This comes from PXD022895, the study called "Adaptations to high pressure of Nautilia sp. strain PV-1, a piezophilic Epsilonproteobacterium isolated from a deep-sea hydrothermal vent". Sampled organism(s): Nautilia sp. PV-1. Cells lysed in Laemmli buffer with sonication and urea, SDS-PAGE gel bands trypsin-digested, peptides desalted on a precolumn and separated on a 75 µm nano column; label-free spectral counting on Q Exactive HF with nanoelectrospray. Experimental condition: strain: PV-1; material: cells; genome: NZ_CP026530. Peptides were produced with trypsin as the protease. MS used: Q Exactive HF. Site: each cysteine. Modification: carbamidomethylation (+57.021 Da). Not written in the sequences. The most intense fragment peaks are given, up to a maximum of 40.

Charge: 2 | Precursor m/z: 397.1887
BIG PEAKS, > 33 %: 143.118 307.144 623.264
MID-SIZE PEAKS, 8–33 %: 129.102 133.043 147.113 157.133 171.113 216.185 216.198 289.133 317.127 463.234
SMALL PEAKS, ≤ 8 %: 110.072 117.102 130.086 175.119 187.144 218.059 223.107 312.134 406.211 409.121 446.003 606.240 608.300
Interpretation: AVCGVCK - 99%
PTMs: only the fixed ones
Error: +0.8 ppm
Intensity explained: 83%
Backbone bonds with an ion: 5 of 6
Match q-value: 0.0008
Residues the ladder does not order: A1-V2
Explained peaks:
m/z 147.113: y1
m/z 307.144: y2
m/z 406.211: y3
m/z 463.234: y4
m/z 623.264: y5
m/z 312.134: y5²⁺
m/z 171.113: b2
m/z 129.102: y1-H2O
m/z 130.086: y1-NH3
m/z 289.133: y2-H2O
m/z 606.240: y5-NH3
m/z 143.118: a2
m/z 218.059: int CG
m/z 317.127: int VCG
m/z 133.043: immonium C(cam)